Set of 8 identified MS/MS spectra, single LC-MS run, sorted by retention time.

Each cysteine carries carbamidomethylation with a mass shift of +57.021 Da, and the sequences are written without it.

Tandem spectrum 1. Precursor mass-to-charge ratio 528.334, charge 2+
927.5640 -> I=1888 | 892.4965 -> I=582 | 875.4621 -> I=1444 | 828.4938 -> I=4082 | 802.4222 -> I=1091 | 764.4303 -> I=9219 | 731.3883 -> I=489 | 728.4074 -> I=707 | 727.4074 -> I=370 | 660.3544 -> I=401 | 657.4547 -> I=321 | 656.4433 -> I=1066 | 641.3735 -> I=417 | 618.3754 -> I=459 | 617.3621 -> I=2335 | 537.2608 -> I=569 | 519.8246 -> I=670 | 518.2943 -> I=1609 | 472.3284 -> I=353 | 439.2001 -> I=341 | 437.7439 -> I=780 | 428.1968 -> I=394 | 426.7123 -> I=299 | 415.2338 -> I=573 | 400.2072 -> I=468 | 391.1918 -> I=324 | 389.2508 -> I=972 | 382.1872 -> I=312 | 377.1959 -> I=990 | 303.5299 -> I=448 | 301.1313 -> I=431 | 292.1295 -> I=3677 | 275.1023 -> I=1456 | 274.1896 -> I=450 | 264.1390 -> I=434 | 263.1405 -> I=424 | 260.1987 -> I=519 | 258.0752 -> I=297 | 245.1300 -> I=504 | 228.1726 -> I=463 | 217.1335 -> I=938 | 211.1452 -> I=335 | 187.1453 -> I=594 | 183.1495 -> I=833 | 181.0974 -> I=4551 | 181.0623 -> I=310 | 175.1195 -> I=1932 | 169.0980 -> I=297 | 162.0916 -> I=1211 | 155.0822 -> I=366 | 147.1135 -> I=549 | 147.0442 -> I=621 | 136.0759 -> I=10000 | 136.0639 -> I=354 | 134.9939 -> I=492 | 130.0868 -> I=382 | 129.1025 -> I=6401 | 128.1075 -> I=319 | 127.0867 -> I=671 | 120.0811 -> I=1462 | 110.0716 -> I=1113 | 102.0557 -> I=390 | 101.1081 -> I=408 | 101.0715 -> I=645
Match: KVGDAIAILR, fairly confident
Peaks accounted for:
927.5640 -> I=1888 y9 | 892.4965 -> I=582 ? | 875.4621 -> I=1444 ? | 828.4938 -> I=4082 y8 | 802.4222 -> I=1091 ? | 764.4303 -> I=9219 ? | 731.3883 -> I=489 ? | 728.4074 -> I=707 ? | 727.4074 -> I=370 ? | 660.3544 -> I=401 ? | 657.4547 -> I=321 ? | 656.4433 -> I=1066 y6 | 641.3735 -> I=417 ? | 618.3754 -> I=459 ? | 617.3621 -> I=2335 ? | 537.2608 -> I=569 ? | 519.8246 -> I=670 precursor-NH3^2 | 518.2943 -> I=1609 ? | 472.3284 -> I=353 y4 | 439.2001 -> I=341 ? | 437.7439 -> I=780 ? | 428.1968 -> I=394 ? | 426.7123 -> I=299 ? | 415.2338 -> I=573 ? | 400.2072 -> I=468 ? | 391.1918 -> I=324 ? | 389.2508 -> I=972 ? | 382.1872 -> I=312 ? | 377.1959 -> I=990 ? | 303.5299 -> I=448 ? | 301.1313 -> I=431 ? | 292.1295 -> I=3677 ? | 275.1023 -> I=1456 ? | 274.1896 -> I=450 ? | 264.1390 -> I=434 ? | 263.1405 -> I=424 ? | 260.1987 -> I=519 ? | 258.0752 -> I=297 ? | 245.1300 -> I=504 ? | 228.1726 -> I=463 b2 | 217.1335 -> I=938 ? | 211.1452 -> I=335 b2-NH3 | 187.1453 -> I=594 ? | 183.1495 -> I=833 ? | 181.0974 -> I=4551 ? | 181.0623 -> I=310 ? | 175.1195 -> I=1932 y1 | 169.0980 -> I=297 ? | 162.0916 -> I=1211 ? | 155.0822 -> I=366 ? | 147.1135 -> I=549 ? | 147.0442 -> I=621 ? | 136.0759 -> I=10000 ? | 136.0639 -> I=354 ? | 134.9939 -> I=492 ? | 130.0868 -> I=382 ? | 129.1025 -> I=6401 ? | 128.1075 -> I=319 ? | 127.0867 -> I=671 ? | 120.0811 -> I=1462 ? | 110.0716 -> I=1113 ? | 102.0557 -> I=390 ? | 101.1081 -> I=408 a1 | 101.0715 -> I=645 ?

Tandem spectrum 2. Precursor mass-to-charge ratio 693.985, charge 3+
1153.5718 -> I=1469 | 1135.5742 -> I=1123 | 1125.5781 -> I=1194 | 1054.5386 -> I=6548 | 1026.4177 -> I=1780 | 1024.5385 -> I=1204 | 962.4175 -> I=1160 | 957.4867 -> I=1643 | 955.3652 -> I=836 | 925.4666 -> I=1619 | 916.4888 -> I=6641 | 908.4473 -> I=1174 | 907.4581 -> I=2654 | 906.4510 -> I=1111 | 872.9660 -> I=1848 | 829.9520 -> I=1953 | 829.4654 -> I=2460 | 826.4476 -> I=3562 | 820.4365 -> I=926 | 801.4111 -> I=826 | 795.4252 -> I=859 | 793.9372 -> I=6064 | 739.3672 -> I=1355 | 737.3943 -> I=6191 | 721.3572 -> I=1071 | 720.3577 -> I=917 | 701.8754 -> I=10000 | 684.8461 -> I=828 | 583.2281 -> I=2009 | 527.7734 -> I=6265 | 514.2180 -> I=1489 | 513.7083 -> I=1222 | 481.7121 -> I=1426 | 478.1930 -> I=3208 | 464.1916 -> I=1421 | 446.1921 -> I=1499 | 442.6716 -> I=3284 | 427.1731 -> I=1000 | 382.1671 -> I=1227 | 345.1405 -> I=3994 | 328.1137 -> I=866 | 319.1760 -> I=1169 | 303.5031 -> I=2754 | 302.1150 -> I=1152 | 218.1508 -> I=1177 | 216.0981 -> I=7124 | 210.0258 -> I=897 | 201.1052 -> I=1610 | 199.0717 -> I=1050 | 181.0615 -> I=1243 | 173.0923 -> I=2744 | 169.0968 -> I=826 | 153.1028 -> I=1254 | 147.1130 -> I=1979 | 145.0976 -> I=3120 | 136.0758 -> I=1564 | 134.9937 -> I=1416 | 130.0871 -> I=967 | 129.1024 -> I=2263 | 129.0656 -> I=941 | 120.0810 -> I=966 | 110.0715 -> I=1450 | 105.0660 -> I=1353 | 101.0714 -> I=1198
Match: SGHPGM[Oxidation]PM[Oxidation]GAAPMGYQLFAK, fairly confident
Peaks accounted for:
1153.5718 -> I=1469 ? | 1135.5742 -> I=1123 ? | 1125.5781 -> I=1194 y10 | 1054.5386 -> I=6548 y9 | 1026.4177 -> I=1780 b11 | 1024.5385 -> I=1204 ? | 962.4175 -> I=1160 b11-CH4SO | 957.4867 -> I=1643 y8 | 955.3652 -> I=836 b10 | 925.4666 -> I=1619 ? | 916.4888 -> I=6641 ? | 908.4473 -> I=1174 ? | 907.4581 -> I=2654 ? | 906.4510 -> I=1111 ? | 872.9660 -> I=1848 ? | 829.9520 -> I=1953 ? | 829.4654 -> I=2460 ? | 826.4476 -> I=3562 y7 | 820.4365 -> I=926 ? | 801.4111 -> I=826 ? | 795.4252 -> I=859 ? | 793.9372 -> I=6064 ? | 739.3672 -> I=1355 ? | 737.3943 -> I=6191 ? | 721.3572 -> I=1071 ? | 720.3577 -> I=917 ? | 701.8754 -> I=10000 ? | 684.8461 -> I=828 ? | 583.2281 -> I=2009 b6 | 527.7734 -> I=6265 y9^2 | 514.2180 -> I=1489 ? | 513.7083 -> I=1222 b11^2 | 481.7121 -> I=1426 ? | 478.1930 -> I=3208 b10^2 | 464.1916 -> I=1421 ? | 446.1921 -> I=1499 ? | 442.6716 -> I=3284 b9^2 | 427.1731 -> I=1000 ? | 382.1671 -> I=1227 ? | 345.1405 -> I=3994 ? | 328.1137 -> I=866 ? | 319.1760 -> I=1169 ? | 303.5031 -> I=2754 ? | 302.1150 -> I=1152 internal PGM[Oxidation] | 218.1508 -> I=1177 y2 | 216.0981 -> I=7124 ? | 210.0258 -> I=897 ? | 201.1052 -> I=1610 ? | 199.0717 -> I=1050 ? | 181.0615 -> I=1243 ? | 173.0923 -> I=2744 ? | 169.0968 -> I=826 ? | 153.1028 -> I=1254 ? | 147.1130 -> I=1979 y1 | 145.0976 -> I=3120 ? | 136.0758 -> I=1564 imm(Y) | 134.9937 -> I=1416 ? | 130.0871 -> I=967 y1-NH3 | 129.1024 -> I=2263 y1-H2O | 129.0656 -> I=941 ? | 120.0810 -> I=966 imm(F) | 110.0715 -> I=1450 imm(H) | 105.0660 -> I=1353 ? | 101.0714 -> I=1198 imm(Q)

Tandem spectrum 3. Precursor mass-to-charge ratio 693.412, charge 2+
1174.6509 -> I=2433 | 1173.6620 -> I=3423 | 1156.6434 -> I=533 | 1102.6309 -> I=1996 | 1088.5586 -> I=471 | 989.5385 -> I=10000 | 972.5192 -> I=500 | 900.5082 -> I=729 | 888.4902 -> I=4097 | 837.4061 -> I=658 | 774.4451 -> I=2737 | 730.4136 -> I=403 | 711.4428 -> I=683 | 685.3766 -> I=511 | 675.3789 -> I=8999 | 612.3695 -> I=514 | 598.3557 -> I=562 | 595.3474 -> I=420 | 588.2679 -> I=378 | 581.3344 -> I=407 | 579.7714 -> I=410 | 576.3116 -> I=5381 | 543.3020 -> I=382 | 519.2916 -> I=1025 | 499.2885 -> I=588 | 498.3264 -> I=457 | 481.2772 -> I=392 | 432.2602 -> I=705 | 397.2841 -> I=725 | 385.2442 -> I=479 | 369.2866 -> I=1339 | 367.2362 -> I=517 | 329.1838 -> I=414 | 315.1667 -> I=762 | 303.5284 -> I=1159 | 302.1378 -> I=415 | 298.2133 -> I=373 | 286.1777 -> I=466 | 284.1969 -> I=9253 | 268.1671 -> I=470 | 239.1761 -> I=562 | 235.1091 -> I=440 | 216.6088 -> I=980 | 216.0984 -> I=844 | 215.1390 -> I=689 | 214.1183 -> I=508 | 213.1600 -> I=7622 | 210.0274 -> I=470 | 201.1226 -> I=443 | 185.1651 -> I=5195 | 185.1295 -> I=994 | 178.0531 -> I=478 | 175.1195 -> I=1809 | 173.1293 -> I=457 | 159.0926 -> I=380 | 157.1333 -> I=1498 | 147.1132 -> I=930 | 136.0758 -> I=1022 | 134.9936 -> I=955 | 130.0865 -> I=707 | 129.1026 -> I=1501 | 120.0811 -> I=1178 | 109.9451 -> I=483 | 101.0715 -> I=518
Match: VLAITNVVGSSVAR, confident
Peaks accounted for:
1174.6509 -> I=2433 ? | 1173.6620 -> I=3423 y12 | 1156.6434 -> I=533 y12-NH3 | 1102.6309 -> I=1996 y11 | 1088.5586 -> I=471 ? | 989.5385 -> I=10000 y10 | 972.5192 -> I=500 y10-NH3 | 900.5082 -> I=729 ? | 888.4902 -> I=4097 y9 | 837.4061 -> I=658 ? | 774.4451 -> I=2737 y8 | 730.4136 -> I=403 ? | 711.4428 -> I=683 b7 | 685.3766 -> I=511 ? | 675.3789 -> I=8999 y7 | 612.3695 -> I=514 b6 | 598.3557 -> I=562 ? | 595.3474 -> I=420 b6-NH3 | 588.2679 -> I=378 ? | 581.3344 -> I=407 ? | 579.7714 -> I=410 ? | 576.3116 -> I=5381 y6 | 543.3020 -> I=382 y11-NH3^2 | 519.2916 -> I=1025 y5 | 499.2885 -> I=588 ? | 498.3264 -> I=457 b5 | 481.2772 -> I=392 ? | 432.2602 -> I=705 y4 | 397.2841 -> I=725 b4 | 385.2442 -> I=479 ? | 369.2866 -> I=1339 a4 | 367.2362 -> I=517 ? | 329.1838 -> I=414 y7-H2O^2 | 315.1667 -> I=762 internal TNV | 303.5284 -> I=1159 ? | 302.1378 -> I=415 ? | 298.2133 -> I=373 internal LAI | 286.1777 -> I=466 internal AIT | 284.1969 -> I=9253 b3 | 268.1671 -> I=470 internal AIT-H2O | 239.1761 -> I=562 ? | 235.1091 -> I=440 ? | 216.6088 -> I=980 ? | 216.0984 -> I=844 internal TN | 215.1390 -> I=689 internal IT | 214.1183 -> I=508 internal NV | 213.1600 -> I=7622 b2 | 210.0274 -> I=470 ? | 201.1226 -> I=443 ? | 185.1651 -> I=5195 a2 | 185.1295 -> I=994 internal LA | 178.0531 -> I=478 ? | 175.1195 -> I=1809 y1 | 173.1293 -> I=457 ? | 159.0926 -> I=380 ? | 157.1333 -> I=1498 internal LA-CO | 147.1132 -> I=930 ? | 136.0758 -> I=1022 ? | 134.9936 -> I=955 ? | 130.0865 -> I=707 ? | 129.1026 -> I=1501 ? | 120.0811 -> I=1178 ? | 109.9451 -> I=483 ? | 101.0715 -> I=518 ?

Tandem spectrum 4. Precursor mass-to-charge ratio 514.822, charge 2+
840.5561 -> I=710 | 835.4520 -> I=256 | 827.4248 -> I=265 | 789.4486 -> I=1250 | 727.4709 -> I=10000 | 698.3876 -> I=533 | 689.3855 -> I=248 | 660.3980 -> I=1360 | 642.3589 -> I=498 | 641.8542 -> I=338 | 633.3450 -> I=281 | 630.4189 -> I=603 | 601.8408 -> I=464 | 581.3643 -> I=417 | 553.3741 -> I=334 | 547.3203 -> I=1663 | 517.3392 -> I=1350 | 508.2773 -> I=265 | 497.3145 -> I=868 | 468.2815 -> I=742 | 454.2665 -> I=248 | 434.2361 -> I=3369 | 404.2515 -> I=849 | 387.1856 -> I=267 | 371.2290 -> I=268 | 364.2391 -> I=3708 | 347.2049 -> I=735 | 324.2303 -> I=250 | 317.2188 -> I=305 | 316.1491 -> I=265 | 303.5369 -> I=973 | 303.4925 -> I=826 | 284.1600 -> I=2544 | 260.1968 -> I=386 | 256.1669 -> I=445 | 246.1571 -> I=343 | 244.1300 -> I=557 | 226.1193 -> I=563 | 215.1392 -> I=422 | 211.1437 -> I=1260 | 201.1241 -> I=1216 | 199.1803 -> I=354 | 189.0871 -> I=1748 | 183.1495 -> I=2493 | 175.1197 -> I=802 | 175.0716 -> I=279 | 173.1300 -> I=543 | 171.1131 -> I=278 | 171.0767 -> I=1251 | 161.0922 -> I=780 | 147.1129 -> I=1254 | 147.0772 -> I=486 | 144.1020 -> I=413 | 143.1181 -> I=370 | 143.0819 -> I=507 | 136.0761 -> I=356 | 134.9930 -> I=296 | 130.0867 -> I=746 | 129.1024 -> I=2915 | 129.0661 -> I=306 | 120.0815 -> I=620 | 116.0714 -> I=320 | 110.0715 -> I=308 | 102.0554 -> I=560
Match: STIPILSGIK, confident
Peaks accounted for:
840.5561 -> I=710 y8 | 835.4520 -> I=256 ? | 827.4248 -> I=265 ? | 789.4486 -> I=1250 ? | 727.4709 -> I=10000 y7 | 698.3876 -> I=533 ? | 689.3855 -> I=248 ? | 660.3980 -> I=1360 ? | 642.3589 -> I=498 ? | 641.8542 -> I=338 ? | 633.3450 -> I=281 ? | 630.4189 -> I=603 y6 | 601.8408 -> I=464 ? | 581.3643 -> I=417 internal PILSGI | 553.3741 -> I=334 ? | 547.3203 -> I=1663 ? | 517.3392 -> I=1350 y5 | 508.2773 -> I=265 ? | 497.3145 -> I=868 ? | 468.2815 -> I=742 internal PILSG | 454.2665 -> I=248 ? | 434.2361 -> I=3369 ? | 404.2515 -> I=849 y4 | 387.1856 -> I=267 ? | 371.2290 -> I=268 internal ILSG | 364.2391 -> I=3708 y7^2 | 347.2049 -> I=735 ? | 324.2303 -> I=250 internal IPI | 317.2188 -> I=305 y3 | 316.1491 -> I=265 ? | 303.5369 -> I=973 ? | 303.4925 -> I=826 ? | 284.1600 -> I=2544 b3-H2O | 260.1968 -> I=386 y2 | 256.1669 -> I=445 ? | 246.1571 -> I=343 ? | 244.1300 -> I=557 ? | 226.1193 -> I=563 ? | 215.1392 -> I=422 internal TI | 211.1437 -> I=1260 internal IP | 201.1241 -> I=1216 internal LS | 199.1803 -> I=354 ? | 189.0871 -> I=1748 b2 | 183.1495 -> I=2493 internal IP-CO | 175.1197 -> I=802 ? | 175.0716 -> I=279 ? | 173.1300 -> I=543 internal LS-CO | 171.1131 -> I=278 internal GI | 171.0767 -> I=1251 b2-H2O | 161.0922 -> I=780 a2 | 147.1129 -> I=1254 y1 | 147.0772 -> I=486 ? | 144.1020 -> I=413 ? | 143.1181 -> I=370 internal GI-CO | 143.0819 -> I=507 ? | 136.0761 -> I=356 ? | 134.9930 -> I=296 ? | 130.0867 -> I=746 y1-NH3 | 129.1024 -> I=2915 y1-H2O | 129.0661 -> I=306 ? | 120.0815 -> I=620 ? | 116.0714 -> I=320 ? | 110.0715 -> I=308 ? | 102.0554 -> I=560 ?

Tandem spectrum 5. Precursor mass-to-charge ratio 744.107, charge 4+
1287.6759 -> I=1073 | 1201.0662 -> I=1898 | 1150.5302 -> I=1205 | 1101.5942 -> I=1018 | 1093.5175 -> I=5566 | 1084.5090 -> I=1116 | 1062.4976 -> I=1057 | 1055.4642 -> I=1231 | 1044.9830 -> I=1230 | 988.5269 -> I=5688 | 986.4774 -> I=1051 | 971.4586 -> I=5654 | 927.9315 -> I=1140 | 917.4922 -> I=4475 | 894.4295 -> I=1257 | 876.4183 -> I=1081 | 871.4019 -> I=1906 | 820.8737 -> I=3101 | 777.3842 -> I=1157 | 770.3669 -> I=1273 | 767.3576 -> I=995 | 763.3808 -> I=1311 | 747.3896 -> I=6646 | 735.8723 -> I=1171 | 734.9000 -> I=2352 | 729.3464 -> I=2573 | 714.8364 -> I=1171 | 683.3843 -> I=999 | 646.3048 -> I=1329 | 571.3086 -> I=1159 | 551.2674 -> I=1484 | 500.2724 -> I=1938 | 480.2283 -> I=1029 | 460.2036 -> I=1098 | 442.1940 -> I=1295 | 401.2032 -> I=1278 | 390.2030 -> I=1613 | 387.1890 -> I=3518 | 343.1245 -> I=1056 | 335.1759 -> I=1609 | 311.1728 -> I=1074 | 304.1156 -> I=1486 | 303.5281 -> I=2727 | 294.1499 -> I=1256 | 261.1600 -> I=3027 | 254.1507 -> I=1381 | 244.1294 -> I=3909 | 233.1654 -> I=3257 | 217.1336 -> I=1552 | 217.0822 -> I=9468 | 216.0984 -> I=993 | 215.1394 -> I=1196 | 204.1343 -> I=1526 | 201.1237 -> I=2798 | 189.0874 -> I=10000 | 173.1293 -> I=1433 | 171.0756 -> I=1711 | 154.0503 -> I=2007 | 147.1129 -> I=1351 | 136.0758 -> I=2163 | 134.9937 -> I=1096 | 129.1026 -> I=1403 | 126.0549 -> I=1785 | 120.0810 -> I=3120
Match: SESGVITNPFSLTPDHHVYDAEELMGK, confident
Peaks accounted for:
1287.6759 -> I=1073 ? | 1201.0662 -> I=1898 y21^2 | 1150.5302 -> I=1205 y20^2 | 1101.5942 -> I=1018 ? | 1093.5175 -> I=5566 y19^2 | 1084.5090 -> I=1116 y19-H2O^2 | 1062.4976 -> I=1057 ? | 1055.4642 -> I=1231 y9 | 1044.9830 -> I=1230 y18^2 | 988.5269 -> I=5688 ? | 986.4774 -> I=1051 ? | 971.4586 -> I=5654 y17^2 | 927.9315 -> I=1140 y16^2 | 917.4922 -> I=4475 ? | 894.4295 -> I=1257 ? | 876.4183 -> I=1081 ? | 871.4019 -> I=1906 y15^2 | 820.8737 -> I=3101 y14^2 | 777.3842 -> I=1157 y7 | 770.3669 -> I=1273 b8-H2O | 767.3576 -> I=995 y20^3 | 763.3808 -> I=1311 ? | 747.3896 -> I=6646 ? | 735.8723 -> I=1171 ? | 734.9000 -> I=2352 ? | 729.3464 -> I=2573 y19^3 | 714.8364 -> I=1171 y12^2 | 683.3843 -> I=999 ? | 646.3048 -> I=1329 y11^2 | 571.3086 -> I=1159 ? | 551.2674 -> I=1484 ? | 500.2724 -> I=1938 ? | 480.2283 -> I=1029 ? | 460.2036 -> I=1098 b5 | 442.1940 -> I=1295 b5-H2O | 401.2032 -> I=1278 ? | 390.2030 -> I=1613 ? | 387.1890 -> I=3518 ? | 343.1245 -> I=1056 b4-H2O | 335.1759 -> I=1609 y3 | 311.1728 -> I=1074 ? | 304.1156 -> I=1486 b3 | 303.5281 -> I=2727 ? | 294.1499 -> I=1256 ? | 261.1600 -> I=3027 ? | 254.1507 -> I=1381 ? | 244.1294 -> I=3909 internal SGV | 233.1654 -> I=3257 ? | 217.1336 -> I=1552 ? | 217.0822 -> I=9468 b2 | 216.0984 -> I=993 internal TN | 215.1394 -> I=1196 internal IT | 204.1343 -> I=1526 y2 | 201.1237 -> I=2798 internal SL | 189.0874 -> I=10000 a2 | 173.1293 -> I=1433 internal SL-CO | 171.0756 -> I=1711 ? | 154.0503 -> I=2007 ? | 147.1129 -> I=1351 y1 | 136.0758 -> I=2163 imm(Y) | 134.9937 -> I=1096 ? | 129.1026 -> I=1403 y1-H2O | 126.0549 -> I=1785 ? | 120.0810 -> I=3120 imm(F)

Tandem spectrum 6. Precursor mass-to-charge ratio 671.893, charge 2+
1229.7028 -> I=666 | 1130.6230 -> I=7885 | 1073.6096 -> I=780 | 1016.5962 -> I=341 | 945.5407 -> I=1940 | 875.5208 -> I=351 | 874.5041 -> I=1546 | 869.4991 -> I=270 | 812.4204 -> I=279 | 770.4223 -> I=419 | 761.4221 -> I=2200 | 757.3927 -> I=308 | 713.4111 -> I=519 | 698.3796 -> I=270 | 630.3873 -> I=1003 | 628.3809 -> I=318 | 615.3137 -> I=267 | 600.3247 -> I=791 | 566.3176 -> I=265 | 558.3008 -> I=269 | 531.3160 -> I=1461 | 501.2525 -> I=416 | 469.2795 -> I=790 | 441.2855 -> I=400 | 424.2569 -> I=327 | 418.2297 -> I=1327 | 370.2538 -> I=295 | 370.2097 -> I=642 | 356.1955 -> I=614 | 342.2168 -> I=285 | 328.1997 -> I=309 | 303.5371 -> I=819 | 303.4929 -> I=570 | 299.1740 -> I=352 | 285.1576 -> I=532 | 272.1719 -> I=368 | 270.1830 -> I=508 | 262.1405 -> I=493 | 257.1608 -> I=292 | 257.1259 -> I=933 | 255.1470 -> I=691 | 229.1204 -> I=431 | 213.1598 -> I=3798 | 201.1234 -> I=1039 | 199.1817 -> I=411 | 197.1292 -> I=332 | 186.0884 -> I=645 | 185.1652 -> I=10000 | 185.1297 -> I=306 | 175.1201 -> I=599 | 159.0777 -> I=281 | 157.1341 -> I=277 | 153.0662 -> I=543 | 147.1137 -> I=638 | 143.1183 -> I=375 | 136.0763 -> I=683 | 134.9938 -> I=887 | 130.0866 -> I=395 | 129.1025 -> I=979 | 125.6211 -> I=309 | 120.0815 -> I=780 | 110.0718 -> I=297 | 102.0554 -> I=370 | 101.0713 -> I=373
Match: IVGGAAIMVLGVDK, confident
Peaks accounted for:
1229.7028 -> I=666 y13 | 1130.6230 -> I=7885 y12 | 1073.6096 -> I=780 y11 | 1016.5962 -> I=341 y10 | 945.5407 -> I=1940 y9 | 875.5208 -> I=351 ? | 874.5041 -> I=1546 y8 | 869.4991 -> I=270 ? | 812.4204 -> I=279 ? | 770.4223 -> I=419 ? | 761.4221 -> I=2200 y7 | 757.3927 -> I=308 ? | 713.4111 -> I=519 b8 | 698.3796 -> I=270 ? | 630.3873 -> I=1003 y6 | 628.3809 -> I=318 ? | 615.3137 -> I=267 ? | 600.3247 -> I=791 ? | 566.3176 -> I=265 ? | 558.3008 -> I=269 ? | 531.3160 -> I=1461 y5 | 501.2525 -> I=416 ? | 469.2795 -> I=790 b6 | 441.2855 -> I=400 a6 | 424.2569 -> I=327 ? | 418.2297 -> I=1327 y4 | 370.2538 -> I=295 ? | 370.2097 -> I=642 ? | 356.1955 -> I=614 ? | 342.2168 -> I=285 ? | 328.1997 -> I=309 ? | 303.5371 -> I=819 ? | 303.4929 -> I=570 ? | 299.1740 -> I=352 ? | 285.1576 -> I=532 internal VGGA | 272.1719 -> I=368 ? | 270.1830 -> I=508 b3 | 262.1405 -> I=493 y2 | 257.1608 -> I=292 ? | 257.1259 -> I=933 internal GGAA | 255.1470 -> I=691 ? | 229.1204 -> I=431 ? | 213.1598 -> I=3798 b2 | 201.1234 -> I=1039 ? | 199.1817 -> I=411 ? | 197.1292 -> I=332 ? | 186.0884 -> I=645 internal GGA | 185.1652 -> I=10000 a2 | 185.1297 -> I=306 internal AI | 175.1201 -> I=599 ? | 159.0777 -> I=281 ? | 157.1341 -> I=277 internal AI-CO | 153.0662 -> I=543 ? | 147.1137 -> I=638 y1 | 143.1183 -> I=375 ? | 136.0763 -> I=683 ? | 134.9938 -> I=887 ? | 130.0866 -> I=395 y1-NH3 | 129.1025 -> I=979 y1-H2O | 125.6211 -> I=309 ? | 120.0815 -> I=780 ? | 110.0718 -> I=297 ? | 102.0554 -> I=370 ? | 101.0713 -> I=373 ?

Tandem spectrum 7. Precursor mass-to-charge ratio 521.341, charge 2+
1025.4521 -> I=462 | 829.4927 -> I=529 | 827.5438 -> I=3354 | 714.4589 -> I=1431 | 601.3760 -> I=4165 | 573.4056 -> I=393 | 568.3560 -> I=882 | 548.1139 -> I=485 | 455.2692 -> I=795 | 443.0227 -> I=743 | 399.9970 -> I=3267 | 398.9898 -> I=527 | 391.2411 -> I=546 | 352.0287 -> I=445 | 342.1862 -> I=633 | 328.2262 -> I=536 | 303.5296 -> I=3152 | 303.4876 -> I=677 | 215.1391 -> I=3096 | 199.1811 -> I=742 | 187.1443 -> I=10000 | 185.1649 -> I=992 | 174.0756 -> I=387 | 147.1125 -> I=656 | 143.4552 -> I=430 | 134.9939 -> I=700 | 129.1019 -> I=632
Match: TIILPLMIK, confident
Peaks accounted for:
1025.4521 -> I=462 ? | 829.4927 -> I=529 ? | 827.5438 -> I=3354 y7 | 714.4589 -> I=1431 y6 | 601.3760 -> I=4165 y5 | 573.4056 -> I=393 ? | 568.3560 -> I=882 ? | 548.1139 -> I=485 ? | 455.2692 -> I=795 internal LPLM | 443.0227 -> I=743 ? | 399.9970 -> I=3267 ? | 398.9898 -> I=527 ? | 391.2411 -> I=546 y3 | 352.0287 -> I=445 ? | 342.1862 -> I=633 internal PLM | 328.2262 -> I=536 b3 | 303.5296 -> I=3152 ? | 303.4876 -> I=677 ? | 215.1391 -> I=3096 b2 | 199.1811 -> I=742 ? | 187.1443 -> I=10000 a2 | 185.1649 -> I=992 ? | 174.0756 -> I=387 ? | 147.1125 -> I=656 y1 | 143.4552 -> I=430 ? | 134.9939 -> I=700 ? | 129.1019 -> I=632 y1-H2O

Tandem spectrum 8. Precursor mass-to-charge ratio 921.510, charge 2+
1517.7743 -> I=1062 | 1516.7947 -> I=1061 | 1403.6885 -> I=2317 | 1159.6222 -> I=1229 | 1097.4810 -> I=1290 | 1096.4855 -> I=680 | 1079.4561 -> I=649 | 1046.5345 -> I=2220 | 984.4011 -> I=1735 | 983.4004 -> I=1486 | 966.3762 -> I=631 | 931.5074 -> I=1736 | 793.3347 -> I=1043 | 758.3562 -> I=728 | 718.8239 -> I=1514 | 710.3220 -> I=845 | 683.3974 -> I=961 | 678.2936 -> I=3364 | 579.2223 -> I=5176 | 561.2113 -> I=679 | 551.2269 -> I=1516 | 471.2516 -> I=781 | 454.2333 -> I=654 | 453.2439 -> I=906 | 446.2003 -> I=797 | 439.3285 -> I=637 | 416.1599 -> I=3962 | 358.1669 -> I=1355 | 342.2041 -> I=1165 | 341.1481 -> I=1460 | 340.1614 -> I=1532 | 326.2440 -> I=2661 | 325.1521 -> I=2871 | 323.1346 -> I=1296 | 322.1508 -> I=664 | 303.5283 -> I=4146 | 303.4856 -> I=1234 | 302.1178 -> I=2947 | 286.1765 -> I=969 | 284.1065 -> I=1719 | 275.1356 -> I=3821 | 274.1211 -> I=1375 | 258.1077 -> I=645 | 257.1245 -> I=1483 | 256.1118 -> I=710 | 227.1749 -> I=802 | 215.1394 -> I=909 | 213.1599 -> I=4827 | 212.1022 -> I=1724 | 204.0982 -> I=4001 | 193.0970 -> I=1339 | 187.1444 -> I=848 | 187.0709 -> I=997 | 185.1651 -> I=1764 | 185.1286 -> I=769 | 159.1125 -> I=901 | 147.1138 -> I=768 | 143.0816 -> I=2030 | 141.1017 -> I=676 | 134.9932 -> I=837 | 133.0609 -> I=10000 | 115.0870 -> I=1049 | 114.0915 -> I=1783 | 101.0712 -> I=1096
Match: LVILDEIDSGLDIDALK, fairly confident
Peaks accounted for:
1517.7743 -> I=1062 ? | 1516.7947 -> I=1061 ? | 1403.6885 -> I=2317 y13 | 1159.6222 -> I=1229 y11 | 1097.4810 -> I=1290 ? | 1096.4855 -> I=680 ? | 1079.4561 -> I=649 ? | 1046.5345 -> I=2220 y10 | 984.4011 -> I=1735 ? | 983.4004 -> I=1486 ? | 966.3762 -> I=631 ? | 931.5074 -> I=1736 y9 | 793.3347 -> I=1043 ? | 758.3562 -> I=728 ? | 718.8239 -> I=1514 ? | 710.3220 -> I=845 ? | 683.3974 -> I=961 b6 | 678.2936 -> I=3364 ? | 579.2223 -> I=5176 ? | 561.2113 -> I=679 ? | 551.2269 -> I=1516 ? | 471.2516 -> I=781 ? | 454.2333 -> I=654 ? | 453.2439 -> I=906 ? | 446.2003 -> I=797 ? | 439.3285 -> I=637 b4 | 416.1599 -> I=3962 ? | 358.1669 -> I=1355 ? | 342.2041 -> I=1165 ? | 341.1481 -> I=1460 ? | 340.1614 -> I=1532 ? | 326.2440 -> I=2661 b3 | 325.1521 -> I=2871 ? | 323.1346 -> I=1296 ? | 322.1508 -> I=664 ? | 303.5283 -> I=4146 ? | 303.4856 -> I=1234 ? | 302.1178 -> I=2947 ? | 286.1765 -> I=969 ? | 284.1065 -> I=1719 ? | 275.1356 -> I=3821 ? | 274.1211 -> I=1375 ? | 258.1077 -> I=645 ? | 257.1245 -> I=1483 ? | 256.1118 -> I=710 ? | 227.1749 -> I=802 ? | 215.1394 -> I=909 ? | 213.1599 -> I=4827 b2 | 212.1022 -> I=1724 ? | 204.0982 -> I=4001 ? | 193.0970 -> I=1339 ? | 187.1444 -> I=848 ? | 187.0709 -> I=997 ? | 185.1651 -> I=1764 a2 | 185.1286 -> I=769 ? | 159.1125 -> I=901 ? | 147.1138 -> I=768 y1 | 143.0816 -> I=2030 ? | 141.1017 -> I=676 ? | 134.9932 -> I=837 ? | 133.0609 -> I=10000 ? | 115.0870 -> I=1049 ? | 114.0915 -> I=1783 ? | 101.0712 -> I=1096 ?

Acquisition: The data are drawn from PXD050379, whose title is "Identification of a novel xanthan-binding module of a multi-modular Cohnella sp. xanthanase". Taxonomy: Cohnella sp. Experimental condition: strain: 56 VKM B-36720; genome: JAZDQE000000000; material: culture supernatant (secretome); extract: in-gel tryptic digest. Peptides were generated by digestion with trypsin. Run on Q Exactive HF, fragmented with HCD.